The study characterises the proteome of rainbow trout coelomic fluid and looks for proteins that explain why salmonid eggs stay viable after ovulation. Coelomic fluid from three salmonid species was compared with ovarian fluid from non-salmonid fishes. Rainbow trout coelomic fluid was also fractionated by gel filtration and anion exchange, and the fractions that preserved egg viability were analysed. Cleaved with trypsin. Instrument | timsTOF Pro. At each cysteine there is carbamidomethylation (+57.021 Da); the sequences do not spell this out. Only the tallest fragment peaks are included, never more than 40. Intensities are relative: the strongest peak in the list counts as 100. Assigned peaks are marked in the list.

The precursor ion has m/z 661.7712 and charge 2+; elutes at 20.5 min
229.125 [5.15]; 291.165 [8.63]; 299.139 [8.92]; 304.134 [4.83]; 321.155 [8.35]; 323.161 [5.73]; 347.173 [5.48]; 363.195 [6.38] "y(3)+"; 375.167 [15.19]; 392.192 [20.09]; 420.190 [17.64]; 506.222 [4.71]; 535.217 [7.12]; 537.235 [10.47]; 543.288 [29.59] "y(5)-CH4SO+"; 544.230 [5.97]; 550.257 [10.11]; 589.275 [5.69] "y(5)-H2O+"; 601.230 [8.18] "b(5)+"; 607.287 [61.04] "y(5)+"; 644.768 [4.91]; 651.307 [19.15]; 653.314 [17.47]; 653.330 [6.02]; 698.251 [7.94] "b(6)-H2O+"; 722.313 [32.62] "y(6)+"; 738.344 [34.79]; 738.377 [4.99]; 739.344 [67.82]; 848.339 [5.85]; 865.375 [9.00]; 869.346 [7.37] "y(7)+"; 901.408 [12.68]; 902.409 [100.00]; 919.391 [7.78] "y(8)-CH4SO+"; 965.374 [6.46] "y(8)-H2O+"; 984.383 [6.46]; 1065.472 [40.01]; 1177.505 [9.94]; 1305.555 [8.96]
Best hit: [-17.0265]-QEVNM[+15.9949]DPM[+15.9949]STR (confidence 90%)
PTMs: cyclisation to pyroglutamate on the N-terminus, oxidation on M5 and oxidation on M8; Elemental formula: C51H83N15O22S2; Error: -0.0 ppm; Explained intensity: 26%; Observed mass: 1321.528 Da; Order not shown by the fragments: Q1-N4, P7-M8, S9-R11
Likely interfering peptide: AGGAYYSTCVSGK [z=2] - y(3)+ 291.165, b(5)+ 420.190, y(7)+ 738.344, y(8)+ 901.408